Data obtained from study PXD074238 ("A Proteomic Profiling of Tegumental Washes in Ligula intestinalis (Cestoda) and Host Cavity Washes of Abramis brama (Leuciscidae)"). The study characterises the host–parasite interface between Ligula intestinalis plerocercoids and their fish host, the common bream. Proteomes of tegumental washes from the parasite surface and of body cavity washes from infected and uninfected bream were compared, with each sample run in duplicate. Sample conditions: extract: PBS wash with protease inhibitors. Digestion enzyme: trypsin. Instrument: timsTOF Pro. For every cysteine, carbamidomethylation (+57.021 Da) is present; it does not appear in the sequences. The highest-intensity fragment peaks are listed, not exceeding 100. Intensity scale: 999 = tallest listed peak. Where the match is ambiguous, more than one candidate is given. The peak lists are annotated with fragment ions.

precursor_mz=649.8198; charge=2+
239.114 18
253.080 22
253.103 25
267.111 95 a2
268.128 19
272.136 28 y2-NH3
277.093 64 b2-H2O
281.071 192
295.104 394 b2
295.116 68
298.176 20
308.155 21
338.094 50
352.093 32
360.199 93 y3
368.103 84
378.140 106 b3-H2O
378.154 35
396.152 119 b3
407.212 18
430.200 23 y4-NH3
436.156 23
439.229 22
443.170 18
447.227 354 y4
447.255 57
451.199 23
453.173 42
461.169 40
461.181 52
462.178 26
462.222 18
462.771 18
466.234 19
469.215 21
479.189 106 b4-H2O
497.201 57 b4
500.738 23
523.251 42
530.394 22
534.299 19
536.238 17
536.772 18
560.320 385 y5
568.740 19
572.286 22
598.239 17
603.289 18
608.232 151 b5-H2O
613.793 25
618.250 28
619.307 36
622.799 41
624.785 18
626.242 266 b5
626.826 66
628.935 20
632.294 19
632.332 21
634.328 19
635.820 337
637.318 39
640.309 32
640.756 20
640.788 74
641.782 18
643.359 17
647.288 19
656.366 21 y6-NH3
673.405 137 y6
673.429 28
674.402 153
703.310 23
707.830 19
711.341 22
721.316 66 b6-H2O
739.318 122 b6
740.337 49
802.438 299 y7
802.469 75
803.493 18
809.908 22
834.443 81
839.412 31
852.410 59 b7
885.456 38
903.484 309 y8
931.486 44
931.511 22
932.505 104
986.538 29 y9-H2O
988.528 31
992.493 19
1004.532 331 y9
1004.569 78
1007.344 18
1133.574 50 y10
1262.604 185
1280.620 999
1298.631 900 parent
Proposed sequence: [Formyl]-HETTELISANR, probability 85%
Mods: formylation on the N-terminus
Chemical formula: C53H87N17O21
Monoisotopic mass: 1297.6262 Da
Error: -0.9 ppm
Matched intensity: 53%
Bonds covered: 8 of 10
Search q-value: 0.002
Order not fixed by the main ion series: A9-R11